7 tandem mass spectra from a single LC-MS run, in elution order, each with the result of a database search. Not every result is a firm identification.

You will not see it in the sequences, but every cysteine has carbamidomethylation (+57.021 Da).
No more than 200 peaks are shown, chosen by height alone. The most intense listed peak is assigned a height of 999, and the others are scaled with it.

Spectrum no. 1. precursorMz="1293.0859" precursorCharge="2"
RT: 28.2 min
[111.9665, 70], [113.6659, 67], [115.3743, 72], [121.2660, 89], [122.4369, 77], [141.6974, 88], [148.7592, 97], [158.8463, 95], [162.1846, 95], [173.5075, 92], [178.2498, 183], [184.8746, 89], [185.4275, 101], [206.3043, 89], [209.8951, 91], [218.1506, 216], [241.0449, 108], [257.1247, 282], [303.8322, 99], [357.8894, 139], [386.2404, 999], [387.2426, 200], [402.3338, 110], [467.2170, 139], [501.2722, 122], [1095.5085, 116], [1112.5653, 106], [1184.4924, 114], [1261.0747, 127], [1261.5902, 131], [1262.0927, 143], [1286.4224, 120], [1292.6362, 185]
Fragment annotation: [(218.1506, "y2"), (386.2404, "y4"), (501.2722, "y5"), (257.1247, "b3"), (1261.5902, "b12-CH4SO"), (387.2426, "y4 M+1")]
Proposed sequence: ANAM(+15.99)TQSAN(+0.98)QYKQMAEQTADPAAK
P(correct): 25%
Competing matches: ANAM(+15.99)TQSANQ(+0.98)YKQMAEQTADPAAK (prob. 5%); ANAM(+15.99)TQSANQYKQMAEQ(+0.98)TADPAAK (prob. 5%); ANAM(+15.99)TQ(+0.98)SANQYKQMAEQTADPAAK (prob. 5%)

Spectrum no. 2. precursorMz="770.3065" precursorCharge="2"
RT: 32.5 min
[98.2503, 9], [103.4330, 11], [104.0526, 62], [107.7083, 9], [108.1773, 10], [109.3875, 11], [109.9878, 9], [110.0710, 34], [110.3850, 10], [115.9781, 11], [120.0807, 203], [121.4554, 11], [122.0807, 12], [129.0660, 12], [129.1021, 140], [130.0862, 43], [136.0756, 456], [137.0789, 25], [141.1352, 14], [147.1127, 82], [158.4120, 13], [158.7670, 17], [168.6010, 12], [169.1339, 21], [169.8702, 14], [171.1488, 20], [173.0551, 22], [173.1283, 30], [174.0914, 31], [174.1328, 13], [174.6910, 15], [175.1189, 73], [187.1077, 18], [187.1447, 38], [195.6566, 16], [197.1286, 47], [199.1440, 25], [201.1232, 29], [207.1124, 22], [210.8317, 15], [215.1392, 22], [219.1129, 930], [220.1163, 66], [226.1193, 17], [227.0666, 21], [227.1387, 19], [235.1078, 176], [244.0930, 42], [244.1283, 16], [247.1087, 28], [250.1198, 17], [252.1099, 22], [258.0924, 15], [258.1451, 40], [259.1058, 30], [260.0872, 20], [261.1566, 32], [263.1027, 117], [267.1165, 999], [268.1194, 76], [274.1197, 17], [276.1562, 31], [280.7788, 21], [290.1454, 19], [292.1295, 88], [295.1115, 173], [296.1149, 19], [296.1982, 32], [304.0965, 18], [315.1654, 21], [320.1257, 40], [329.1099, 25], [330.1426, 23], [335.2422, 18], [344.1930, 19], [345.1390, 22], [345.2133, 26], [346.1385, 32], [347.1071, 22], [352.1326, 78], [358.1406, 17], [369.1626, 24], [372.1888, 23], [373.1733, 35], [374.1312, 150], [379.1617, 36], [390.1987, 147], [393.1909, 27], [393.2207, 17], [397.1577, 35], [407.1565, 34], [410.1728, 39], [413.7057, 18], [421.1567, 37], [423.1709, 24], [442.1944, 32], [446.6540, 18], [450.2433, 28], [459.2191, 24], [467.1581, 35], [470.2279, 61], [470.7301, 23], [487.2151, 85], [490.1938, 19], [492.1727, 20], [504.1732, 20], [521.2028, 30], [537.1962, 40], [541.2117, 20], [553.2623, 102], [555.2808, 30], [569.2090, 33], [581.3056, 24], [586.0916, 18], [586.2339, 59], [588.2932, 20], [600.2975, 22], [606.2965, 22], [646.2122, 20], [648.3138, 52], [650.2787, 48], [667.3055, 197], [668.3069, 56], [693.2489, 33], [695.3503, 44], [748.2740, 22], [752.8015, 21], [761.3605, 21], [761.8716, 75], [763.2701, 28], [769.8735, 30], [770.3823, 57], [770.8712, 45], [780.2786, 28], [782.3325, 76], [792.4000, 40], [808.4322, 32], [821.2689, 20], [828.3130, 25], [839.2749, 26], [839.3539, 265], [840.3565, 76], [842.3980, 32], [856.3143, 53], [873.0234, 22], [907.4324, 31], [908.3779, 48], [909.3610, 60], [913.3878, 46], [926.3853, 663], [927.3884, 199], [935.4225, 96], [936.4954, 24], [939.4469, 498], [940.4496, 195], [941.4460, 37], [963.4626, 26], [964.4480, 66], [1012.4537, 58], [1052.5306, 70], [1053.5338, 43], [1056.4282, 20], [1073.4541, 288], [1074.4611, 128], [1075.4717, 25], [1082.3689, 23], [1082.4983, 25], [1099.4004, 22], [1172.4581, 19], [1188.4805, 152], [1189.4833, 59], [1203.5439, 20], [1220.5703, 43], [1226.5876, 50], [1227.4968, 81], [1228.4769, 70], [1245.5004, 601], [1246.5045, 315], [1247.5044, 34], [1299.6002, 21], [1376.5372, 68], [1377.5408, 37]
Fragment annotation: [(147.1127, "y1"), (276.1562, "y2"), (390.1987, "y3"), (553.2623, "y4"), (667.3055, "y5"), (782.3325, "y6"), (839.3539, "y7"), (926.3853, "y8"), (1073.4541, "y9"), (1188.4805, "y10"), (1245.5004, "y11"), (1376.5372, "y12"), (295.1115, "b2"), (352.1326, "b3"), (467.1581, "b4"), (129.1021, "y1-H2O"), (130.0862, "y1-NH3"), (258.1451, "y2-H2O"), (372.1888, "y3-H2O"), (373.1733, "y3-NH3"), (650.2787, "y5-NH3"), (908.3779, "y8-H2O"), (909.3610, "y8-NH3"), (1056.4282, "y9-NH3"), (586.2339, "y10-NH3^2+"), (1227.4968, "y11-H2O"), (1228.4769, "y11-NH3"), (267.1165, "a2"), (173.0551, "GN(+0.98) internal"), (207.1124, "FS-CO internal"), (235.1078, "FS internal"), (244.0930, "NE internal"), (260.0872, "SGD internal"), (263.1027, "N(+0.98)F internal"), (274.1197, "FSG-H2O internal"), (292.1295, "FSG internal"), (304.0965, "MGN(+0.98) internal"), (320.1257, "GN(+0.98)F internal"), (374.1312, "SGDN internal"), (407.1565, "YNE internal"), (521.2028, "NYNE internal"), (104.0526, "Imm-M"), (120.0807, "Imm-F"), (136.0756, "Imm-Y"), (137.0789, "Imm-Y M+1"), (268.1194, "a2 M+1"), (296.1149, "b2 M+1"), (668.3069, "y5 M+1"), (840.3565, "y7 M+1"), (927.3884, "y8 M+1"), (1074.4611, "y9 M+1"), (1075.4717, "y9 M+2"), (1189.4833, "y10 M+1"), (1246.5045, "y11 M+1"), (1247.5044, "y11 M+2"), (1377.5408, "y12 M+1")]
Proposed sequence: YMGN(+0.98)FSGDNYNEK
P(correct): 99%
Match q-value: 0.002; Order not fixed by the main ion series: none

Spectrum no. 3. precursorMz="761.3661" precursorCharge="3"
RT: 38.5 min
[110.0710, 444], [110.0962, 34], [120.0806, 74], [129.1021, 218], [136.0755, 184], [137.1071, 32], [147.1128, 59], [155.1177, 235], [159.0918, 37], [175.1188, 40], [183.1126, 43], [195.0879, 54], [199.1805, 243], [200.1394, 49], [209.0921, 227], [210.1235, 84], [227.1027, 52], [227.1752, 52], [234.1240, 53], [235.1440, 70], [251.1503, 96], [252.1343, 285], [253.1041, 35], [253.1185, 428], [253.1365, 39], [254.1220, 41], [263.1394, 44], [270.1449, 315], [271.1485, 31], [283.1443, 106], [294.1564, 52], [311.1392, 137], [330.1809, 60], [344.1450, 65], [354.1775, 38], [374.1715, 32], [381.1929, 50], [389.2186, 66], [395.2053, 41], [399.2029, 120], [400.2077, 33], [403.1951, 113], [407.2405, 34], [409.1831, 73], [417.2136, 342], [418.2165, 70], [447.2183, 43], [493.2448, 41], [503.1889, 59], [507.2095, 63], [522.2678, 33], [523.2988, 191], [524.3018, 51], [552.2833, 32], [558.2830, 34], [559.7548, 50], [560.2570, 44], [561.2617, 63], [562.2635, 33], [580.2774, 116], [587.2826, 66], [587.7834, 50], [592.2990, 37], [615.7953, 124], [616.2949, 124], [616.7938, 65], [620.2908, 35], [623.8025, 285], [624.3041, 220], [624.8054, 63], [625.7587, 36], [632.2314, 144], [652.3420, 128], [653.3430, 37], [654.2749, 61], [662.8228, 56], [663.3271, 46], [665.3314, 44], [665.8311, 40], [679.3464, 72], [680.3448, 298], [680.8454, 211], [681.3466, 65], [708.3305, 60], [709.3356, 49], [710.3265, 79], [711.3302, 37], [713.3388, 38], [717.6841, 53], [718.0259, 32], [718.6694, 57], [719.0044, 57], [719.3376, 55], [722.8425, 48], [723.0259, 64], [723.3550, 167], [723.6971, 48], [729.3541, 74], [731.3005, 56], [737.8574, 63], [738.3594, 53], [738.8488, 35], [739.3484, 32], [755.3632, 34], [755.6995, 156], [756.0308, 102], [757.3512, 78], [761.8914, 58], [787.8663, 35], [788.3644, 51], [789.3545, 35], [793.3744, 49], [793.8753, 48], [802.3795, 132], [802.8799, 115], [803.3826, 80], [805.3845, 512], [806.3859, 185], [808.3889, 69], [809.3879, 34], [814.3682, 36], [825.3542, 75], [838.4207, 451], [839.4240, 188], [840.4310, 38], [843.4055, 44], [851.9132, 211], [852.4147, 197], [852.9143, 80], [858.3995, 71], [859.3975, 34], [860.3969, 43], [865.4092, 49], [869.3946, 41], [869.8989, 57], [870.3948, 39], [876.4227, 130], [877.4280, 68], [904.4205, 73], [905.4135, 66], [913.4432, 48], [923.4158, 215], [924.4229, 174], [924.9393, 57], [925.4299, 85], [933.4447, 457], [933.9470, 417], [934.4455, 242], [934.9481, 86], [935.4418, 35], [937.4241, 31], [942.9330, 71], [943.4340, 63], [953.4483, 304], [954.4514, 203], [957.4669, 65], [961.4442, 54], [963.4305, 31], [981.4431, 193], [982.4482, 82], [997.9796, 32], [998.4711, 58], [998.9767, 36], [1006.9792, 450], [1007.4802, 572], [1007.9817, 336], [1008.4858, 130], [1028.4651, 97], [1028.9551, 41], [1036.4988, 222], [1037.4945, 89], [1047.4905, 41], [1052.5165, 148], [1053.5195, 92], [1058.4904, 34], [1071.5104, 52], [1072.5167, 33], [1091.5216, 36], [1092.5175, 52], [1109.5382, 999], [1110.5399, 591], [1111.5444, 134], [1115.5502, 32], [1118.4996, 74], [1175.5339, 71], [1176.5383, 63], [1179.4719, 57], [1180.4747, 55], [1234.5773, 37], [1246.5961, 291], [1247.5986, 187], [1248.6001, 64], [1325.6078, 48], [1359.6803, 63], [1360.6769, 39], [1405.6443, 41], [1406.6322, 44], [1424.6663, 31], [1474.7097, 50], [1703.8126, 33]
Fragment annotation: [(147.1128, "y1"), (523.2988, "y4"), (652.3420, "y5"), (838.4207, "y6"), (953.4483, "y7"), (1052.5165, "y8"), (1109.5382, "y9"), (1246.5961, "y10"), (623.8025, "y10^2+"), (1359.6803, "y11"), (680.3448, "y11^2+"), (1474.7097, "y12"), (737.8574, "y12^2+"), (802.3795, "y13^2+"), (851.9132, "y14^2+"), (933.4447, "y15^2+"), (1006.9792, "y16^2+"), (270.1449, "b2"), (417.2136, "b3"), (580.2774, "b4"), (679.3464, "b5"), (808.3889, "b6"), (923.4158, "b7"), (1036.4988, "b8"), (587.2826, "b9^2+"), (615.7953, "b10^2+"), (665.3314, "b11^2+"), (722.8425, "b12^2+"), (129.1021, "y1-H2O"), (1091.5216, "y9-H2O"), (1092.5175, "y9-NH3"), (793.3744, "y13-H2O^2+"), (843.4055, "y14-NH3^2+"), (924.9393, "y15-NH3^2+"), (997.9796, "y16-H2O^2+"), (998.4711, "y16-NH3^2+"), (252.1343, "b2-H2O"), (253.1185, "b2-NH3"), (399.2029, "b3-H2O"), (981.4431, "b16-H2O^2+"), (389.2186, "a3"), (552.2833, "a4"), (755.3632, "parent-H2O^3+"), (755.6995, "parent-NH3^3+"), (195.0879, "HG internal"), (235.1440, "YV-CO internal"), (251.1503, "IH internal"), (263.1394, "YV internal"), (283.1443, "FY-CO internal"), (294.1564, "HGV internal"), (311.1392, "FY internal"), (344.1450, "VED internal"), (407.2405, "IHGV internal"), (409.1831, "HGVD internal"), (507.2095, "YVED internal"), (110.0710, "Imm-H"), (120.0806, "Imm-F"), (136.0755, "Imm-Y"), (159.0918, "Imm-W"), (253.1365, "b2-H2O M+1"), (254.1220, "b2-NH3 M+1"), (271.1485, "b2 M+1"), (400.2077, "b3-H2O M+1"), (418.2165, "b3 M+1"), (524.3018, "y4 M+1"), (587.7834, "b9^2+ M+1"), (616.2949, "b10^2+ M+1"), (616.7938, "b10^2+ M+2"), (624.3041, "y10^2+ M+1"), (624.8054, "y10^2+ M+2"), (653.3430, "y5 M+1"), (665.8311, "b11^2+ M+1"), (680.8454, "y11^2+ M+1"), (681.3466, "y11^2+ M+2"), (738.3594, "y12^2+ M+1"), (756.0308, "parent-NH3^3+ M+1"), (793.8753, "y13-H2O^2+ M+1"), (802.8799, "y13^2+ M+1"), (803.3826, "y13^2+ M+2"), (809.3879, "b6 M+1"), (839.4240, "y6 M+1"), (840.4310, "y6 M+2"), (852.4147, "y14^2+ M+1"), (852.9143, "y14^2+ M+2"), (924.4229, "b7 M+1"), (925.4299, "b7 M+2"), (933.9470, "y15^2+ M+1"), (934.4455, "y15^2+ M+2"), (934.9481, "y15^2+ M+3"), (954.4514, "y7 M+1"), (998.9767, "y16-NH3^2+ M+1"), (1007.4802, "y16^2+ M+1"), (1007.9817, "y16^2+ M+2"), (1008.4858, "y16^2+ M+3"), (1037.4945, "b8 M+1"), (1053.5195, "y8 M+1"), (1110.5399, "y9 M+1"), (1111.5444, "y9 M+2"), (1247.5986, "y10 M+1"), (1248.6001, "y10 M+2"), (1360.6769, "y11 M+1")]
Proposed sequence: (+26.02)-DKFYVEDIHGVDWEGYRK
P(correct): 70%

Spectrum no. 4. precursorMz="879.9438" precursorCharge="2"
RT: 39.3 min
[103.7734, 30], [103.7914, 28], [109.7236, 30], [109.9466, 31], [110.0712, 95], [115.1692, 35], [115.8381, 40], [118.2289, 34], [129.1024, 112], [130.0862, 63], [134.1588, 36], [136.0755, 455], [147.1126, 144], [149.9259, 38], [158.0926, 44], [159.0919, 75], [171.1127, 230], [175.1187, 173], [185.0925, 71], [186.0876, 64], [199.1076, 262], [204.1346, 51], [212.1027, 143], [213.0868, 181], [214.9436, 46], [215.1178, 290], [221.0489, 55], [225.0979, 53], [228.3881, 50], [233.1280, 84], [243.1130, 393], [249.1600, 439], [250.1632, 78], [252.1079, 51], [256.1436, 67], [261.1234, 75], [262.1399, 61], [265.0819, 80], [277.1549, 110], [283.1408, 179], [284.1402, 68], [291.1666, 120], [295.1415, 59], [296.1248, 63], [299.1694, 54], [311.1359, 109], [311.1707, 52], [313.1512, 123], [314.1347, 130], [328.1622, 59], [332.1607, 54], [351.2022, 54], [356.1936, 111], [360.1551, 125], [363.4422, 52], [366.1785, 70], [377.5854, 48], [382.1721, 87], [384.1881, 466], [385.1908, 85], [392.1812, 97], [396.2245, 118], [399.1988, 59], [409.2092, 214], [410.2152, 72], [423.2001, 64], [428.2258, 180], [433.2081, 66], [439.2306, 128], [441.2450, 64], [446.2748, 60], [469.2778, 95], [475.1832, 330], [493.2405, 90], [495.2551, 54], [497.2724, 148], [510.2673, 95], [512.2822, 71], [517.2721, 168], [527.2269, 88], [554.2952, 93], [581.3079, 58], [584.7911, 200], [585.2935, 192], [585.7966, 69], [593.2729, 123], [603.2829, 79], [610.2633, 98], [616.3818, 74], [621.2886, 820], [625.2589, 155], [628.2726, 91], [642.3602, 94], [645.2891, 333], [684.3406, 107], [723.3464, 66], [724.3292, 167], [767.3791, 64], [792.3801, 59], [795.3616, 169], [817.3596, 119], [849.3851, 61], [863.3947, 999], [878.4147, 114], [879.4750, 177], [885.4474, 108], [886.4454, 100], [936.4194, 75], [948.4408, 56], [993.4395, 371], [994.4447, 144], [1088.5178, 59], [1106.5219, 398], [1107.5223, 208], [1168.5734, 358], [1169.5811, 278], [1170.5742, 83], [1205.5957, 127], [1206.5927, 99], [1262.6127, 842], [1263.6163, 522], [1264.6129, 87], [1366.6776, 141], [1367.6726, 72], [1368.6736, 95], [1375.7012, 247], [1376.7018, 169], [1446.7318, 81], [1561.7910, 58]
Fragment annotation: [(175.1187, "y1"), (517.2721, "y4"), (849.3851, "y6"), (936.4194, "y7"), (993.4395, "y8"), (1106.5219, "y9"), (1205.5957, "y10"), (1262.6127, "y11"), (1375.7012, "y12"), (1446.7318, "y13"), (199.1076, "b2"), (313.1512, "b3"), (384.1881, "b4"), (497.2724, "b5"), (554.2952, "b6"), (158.0926, "y1-NH3"), (1088.5178, "y9-H2O"), (295.1415, "b3-H2O"), (296.1248, "b3-NH3"), (366.1785, "b4-H2O"), (171.1127, "a2"), (356.1936, "a4"), (469.2778, "a5"), (283.1408, "PNA internal"), (299.1694, "NAI internal"), (396.2245, "PNAI internal"), (159.0919, "Imm-W"), (385.1908, "b4 M+1"), (994.4447, "y8 M+1"), (1107.5223, "y9 M+1"), (1206.5927, "y10 M+1"), (1263.6163, "y11 M+1"), (1264.6129, "y11 M+2"), (1376.7018, "y12 M+1")]
Proposed sequence: TPNAIGVIGSNW(+31.99)LNDR
P(correct): 85%
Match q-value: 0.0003; Order not fixed by the main ion series: T1-P2, N11-W12, L13-D15

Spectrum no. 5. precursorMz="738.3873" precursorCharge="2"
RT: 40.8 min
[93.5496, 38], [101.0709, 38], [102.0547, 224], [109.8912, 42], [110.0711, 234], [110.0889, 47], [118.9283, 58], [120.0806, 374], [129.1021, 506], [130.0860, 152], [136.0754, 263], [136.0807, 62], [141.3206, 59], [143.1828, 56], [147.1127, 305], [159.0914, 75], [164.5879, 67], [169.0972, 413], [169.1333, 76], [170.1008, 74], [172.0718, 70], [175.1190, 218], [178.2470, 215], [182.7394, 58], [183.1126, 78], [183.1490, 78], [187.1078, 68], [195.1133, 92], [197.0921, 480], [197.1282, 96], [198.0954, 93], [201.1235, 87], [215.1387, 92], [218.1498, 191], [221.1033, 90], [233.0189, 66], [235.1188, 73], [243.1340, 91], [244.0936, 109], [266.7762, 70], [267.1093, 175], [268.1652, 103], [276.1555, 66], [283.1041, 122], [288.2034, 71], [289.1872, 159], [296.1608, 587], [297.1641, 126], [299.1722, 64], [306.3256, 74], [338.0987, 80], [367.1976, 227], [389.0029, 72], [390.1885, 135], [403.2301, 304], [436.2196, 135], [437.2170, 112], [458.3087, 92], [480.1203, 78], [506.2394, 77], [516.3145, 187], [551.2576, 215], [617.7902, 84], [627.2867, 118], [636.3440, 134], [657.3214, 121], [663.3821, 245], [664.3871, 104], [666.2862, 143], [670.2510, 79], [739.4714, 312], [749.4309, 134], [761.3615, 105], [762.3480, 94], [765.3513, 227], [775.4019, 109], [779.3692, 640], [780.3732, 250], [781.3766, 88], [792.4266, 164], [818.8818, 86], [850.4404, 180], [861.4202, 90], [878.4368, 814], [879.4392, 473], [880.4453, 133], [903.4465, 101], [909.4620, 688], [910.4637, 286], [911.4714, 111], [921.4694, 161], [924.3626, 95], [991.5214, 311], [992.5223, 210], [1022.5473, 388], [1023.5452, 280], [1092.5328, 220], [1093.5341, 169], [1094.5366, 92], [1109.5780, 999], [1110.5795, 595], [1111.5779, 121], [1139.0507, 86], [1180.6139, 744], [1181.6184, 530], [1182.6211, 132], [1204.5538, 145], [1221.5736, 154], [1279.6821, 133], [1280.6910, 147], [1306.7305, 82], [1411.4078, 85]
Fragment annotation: [(175.1190, "y1"), (288.2034, "y2"), (458.3087, "y4"), (749.4309, "y6"), (909.4620, "y7"), (1022.5473, "y8"), (1109.5780, "y9"), (1180.6139, "y10"), (1279.6821, "y11"), (197.0921, "b2"), (296.1608, "b3"), (367.1976, "b4"), (436.2196, "b5-H2O"), (169.0972, "a2"), (268.1652, "a3"), (299.1722, "QGL internal"), (101.0709, "Imm-Q"), (136.0754, "Imm-Y"), (170.1008, "a2 M+1"), (198.0954, "b2 M+1"), (297.1641, "b3 M+1"), (910.4637, "y7 M+1"), (911.4714, "y7 M+2"), (1023.5452, "y8 M+1"), (1110.5795, "y9 M+1"), (1111.5779, "y9 M+2"), (1181.6184, "y10 M+1"), (1182.6211, "y10 M+2"), (1280.6910, "y11 M+1")]
Proposed sequence: (+42.01)-GPVASICYQGLLR
P(correct): 80%

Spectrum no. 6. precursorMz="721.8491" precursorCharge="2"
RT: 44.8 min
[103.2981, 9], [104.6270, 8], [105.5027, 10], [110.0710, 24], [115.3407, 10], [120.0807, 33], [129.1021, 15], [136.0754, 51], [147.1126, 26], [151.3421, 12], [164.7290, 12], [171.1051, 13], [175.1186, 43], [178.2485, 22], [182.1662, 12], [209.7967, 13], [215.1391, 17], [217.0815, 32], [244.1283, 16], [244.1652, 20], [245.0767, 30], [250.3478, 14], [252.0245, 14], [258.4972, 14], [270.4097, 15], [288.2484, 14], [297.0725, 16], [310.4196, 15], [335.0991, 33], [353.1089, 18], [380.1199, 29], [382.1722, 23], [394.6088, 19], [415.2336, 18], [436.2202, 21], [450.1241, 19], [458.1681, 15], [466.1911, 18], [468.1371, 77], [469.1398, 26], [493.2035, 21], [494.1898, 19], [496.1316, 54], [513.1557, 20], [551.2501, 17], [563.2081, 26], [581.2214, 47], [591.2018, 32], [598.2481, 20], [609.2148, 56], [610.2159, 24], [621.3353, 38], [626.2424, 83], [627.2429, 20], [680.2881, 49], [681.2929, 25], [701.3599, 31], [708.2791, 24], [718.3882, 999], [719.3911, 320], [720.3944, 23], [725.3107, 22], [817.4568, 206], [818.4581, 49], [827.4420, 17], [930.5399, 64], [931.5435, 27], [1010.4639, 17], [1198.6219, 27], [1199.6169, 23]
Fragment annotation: [(175.1186, "y1"), (621.3353, "y5"), (718.3882, "y6"), (817.4568, "y7"), (930.5399, "y8"), (1198.6219, "y11"), (245.0767, "b2"), (513.1557, "b5"), (626.2424, "b6"), (725.3107, "b7"), (701.3599, "y6-NH3"), (496.1316, "b5-NH3"), (609.2148, "b6-NH3"), (708.2791, "b7-NH3"), (217.0815, "a2"), (598.2481, "a6"), (382.1722, "N(-17.03)GNL internal"), (415.2336, "PGFI internal"), (120.0807, "Imm-F"), (610.2159, "b6-NH3 M+1"), (627.2429, "b6 M+1"), (719.3911, "y6 M+1"), (720.3944, "y6 M+2"), (818.4581, "y7 M+1"), (931.5435, "y8 M+1"), (1199.6169, "y11 M+1")]
Proposed sequence: DEN(-17.03)GNLVPGFIER
P(correct): 35%
Competing matches: DENGN(-17.03)LVPGFIER (prob. 35%)
The site of the modification is ambiguous.

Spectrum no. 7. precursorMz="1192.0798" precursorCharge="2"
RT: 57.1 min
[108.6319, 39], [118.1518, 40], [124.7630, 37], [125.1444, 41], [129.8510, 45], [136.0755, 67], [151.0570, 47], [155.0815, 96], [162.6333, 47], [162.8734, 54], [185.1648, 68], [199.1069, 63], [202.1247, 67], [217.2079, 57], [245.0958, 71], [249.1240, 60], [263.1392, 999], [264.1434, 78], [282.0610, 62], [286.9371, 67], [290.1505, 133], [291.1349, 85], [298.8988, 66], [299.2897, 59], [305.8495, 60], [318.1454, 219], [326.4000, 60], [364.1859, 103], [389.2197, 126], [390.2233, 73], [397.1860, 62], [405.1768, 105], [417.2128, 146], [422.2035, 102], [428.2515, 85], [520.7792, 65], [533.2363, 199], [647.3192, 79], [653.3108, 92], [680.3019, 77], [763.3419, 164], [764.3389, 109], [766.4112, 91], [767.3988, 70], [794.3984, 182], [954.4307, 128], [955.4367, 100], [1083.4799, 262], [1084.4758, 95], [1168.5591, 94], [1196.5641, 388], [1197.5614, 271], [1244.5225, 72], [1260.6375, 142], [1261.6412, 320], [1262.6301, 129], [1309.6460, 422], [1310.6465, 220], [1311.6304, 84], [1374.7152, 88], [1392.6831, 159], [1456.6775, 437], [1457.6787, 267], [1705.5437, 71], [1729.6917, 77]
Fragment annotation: [(263.1392, "y2"), (364.1859, "y3"), (794.3984, "b7"), (954.4307, "b8"), (1083.4799, "b9"), (1196.5641, "b10"), (1309.6460, "b11"), (1456.6775, "b12"), (1392.6831, "b12-CH4SO"), (185.1648, "a2"), (766.4112, "a7"), (1168.5591, "a10"), (155.0815, "PG internal"), (199.1069, "TP internal"), (245.0958, "M(+15.99)P internal"), (249.1240, "FT internal"), (318.1454, "PGY internal"), (417.2128, "PGYV internal"), (136.0755, "Imm-Y"), (264.1434, "y2 M+1"), (955.4367, "b8 M+1"), (1084.4758, "b9 M+1"), (1197.5614, "b10 M+1"), (1310.6465, "b11 M+1"), (1457.6787, "b12 M+1")]
Proposed sequence: VISDEIHCELIM(+15.99)PGYVFTPF
P(correct): 90%
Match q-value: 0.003; Order not fixed by the main ion series: V1-H7, P13-F17, P19-F20

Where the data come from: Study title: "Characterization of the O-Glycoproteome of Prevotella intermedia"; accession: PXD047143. Sample species: Prevotella intermedia ATCC 25611 = DSM 20706. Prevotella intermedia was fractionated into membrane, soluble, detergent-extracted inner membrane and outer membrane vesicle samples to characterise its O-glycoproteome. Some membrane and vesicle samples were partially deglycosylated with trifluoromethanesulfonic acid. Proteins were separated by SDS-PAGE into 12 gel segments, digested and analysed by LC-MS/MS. Sample conditions: strain: ATCC 25611. Protease: trypsin. Measured on Orbitrap Fusion Lumos.